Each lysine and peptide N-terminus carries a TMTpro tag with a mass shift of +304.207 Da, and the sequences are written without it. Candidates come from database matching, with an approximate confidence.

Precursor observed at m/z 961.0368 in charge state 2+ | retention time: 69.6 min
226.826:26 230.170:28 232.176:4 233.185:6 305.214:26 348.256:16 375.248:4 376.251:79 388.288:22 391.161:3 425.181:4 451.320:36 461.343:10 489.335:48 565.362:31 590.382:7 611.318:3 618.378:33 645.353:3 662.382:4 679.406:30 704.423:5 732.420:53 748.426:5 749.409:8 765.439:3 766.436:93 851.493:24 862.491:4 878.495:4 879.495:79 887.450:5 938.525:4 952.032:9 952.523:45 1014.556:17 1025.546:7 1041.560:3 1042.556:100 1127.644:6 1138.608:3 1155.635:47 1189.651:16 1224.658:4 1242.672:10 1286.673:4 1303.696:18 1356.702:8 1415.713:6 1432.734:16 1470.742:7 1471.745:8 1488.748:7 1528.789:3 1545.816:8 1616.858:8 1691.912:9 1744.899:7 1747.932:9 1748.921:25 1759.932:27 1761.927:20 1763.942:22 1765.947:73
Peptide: AIENFYISNNK
Certainty: 0.99
Modifications: only the fixed ones
Cleavages seen: 10 of 10
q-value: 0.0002
Matched peaks: y1 451.320, y2 565.362, y3 679.406, y4 766.436, y7 1189.651, y8 1303.696, y9 1432.734, y10 1545.816, b1 376.251, b2 489.335, b3 618.378, b4 732.420, b5 879.495, b6 1042.556, b7 1155.635, b8 1242.672, b9 1356.702, b10 1470.742, y3-NH3 662.382, y4-H2O 748.426, y4-NH3 749.409, y5-NH3 862.491, y8-NH3 1286.673, y9-NH3 1415.713, y10-NH3 1528.789, b7-NH3 1138.608, b8-H2O 1224.658, a1 348.256, a2 461.343, a3 590.382, a4 704.423, a5 851.493, a6 1014.556, a7 1127.644, parent-H2O^2 952.032, parent-NH3^2 952.523, int(ENF) 391.161, int(NFY) 425.181, tag ion 305.214, b10 isotope 1471.745

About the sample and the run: The peptides result from digestion with trypsin. MS used: Orbitrap Fusion Lumos.